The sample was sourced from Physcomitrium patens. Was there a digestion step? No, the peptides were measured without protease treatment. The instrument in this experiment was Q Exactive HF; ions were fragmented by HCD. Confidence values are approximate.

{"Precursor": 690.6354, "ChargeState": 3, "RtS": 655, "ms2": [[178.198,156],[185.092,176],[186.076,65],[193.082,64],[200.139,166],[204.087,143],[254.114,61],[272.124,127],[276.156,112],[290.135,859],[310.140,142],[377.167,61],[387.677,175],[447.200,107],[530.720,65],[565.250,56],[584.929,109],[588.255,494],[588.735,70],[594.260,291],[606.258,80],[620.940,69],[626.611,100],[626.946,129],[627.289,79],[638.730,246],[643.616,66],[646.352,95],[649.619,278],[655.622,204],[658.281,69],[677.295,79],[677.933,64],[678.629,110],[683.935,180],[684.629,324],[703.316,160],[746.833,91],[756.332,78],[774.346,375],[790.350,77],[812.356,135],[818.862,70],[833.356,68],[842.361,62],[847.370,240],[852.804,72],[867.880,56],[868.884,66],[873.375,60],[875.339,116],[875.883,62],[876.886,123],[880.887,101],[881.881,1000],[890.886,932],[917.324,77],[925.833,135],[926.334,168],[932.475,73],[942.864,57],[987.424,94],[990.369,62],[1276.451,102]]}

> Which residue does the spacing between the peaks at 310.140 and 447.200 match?
Gap: 137.060 | Match: histidine (H) | Residue mass: 137.059

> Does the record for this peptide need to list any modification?
Negative.

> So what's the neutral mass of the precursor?
2068.884 Da, calculated as (m/z − 1.00728) × 3.

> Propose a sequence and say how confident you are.
PPDHPPDRPDSGHSSGGSPSS [high, 99%]

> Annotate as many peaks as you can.
193.082 -> y2 +SS, 290.135 -> y3 +P, 377.167 -> y4 +S, 812.356 -> y17++, 880.887 -> y18++ +H, 658.281 -> y20+++ +PD, 310.140 -> b3 +PPD, 447.200 -> b4 +H, 756.332 -> b7 +PPD, 703.316 -> b13++, 746.833 -> b14++ +S, 790.350 -> b15++ +S, 818.862 -> b16++ +G, 847.370 -> b17++ +G, 890.886 -> b18++ +S, 272.124 -> y3-H2O, 881.881 -> b18-H2O++, 684.629 -> prec-H2O+++, 185.092 -> int SP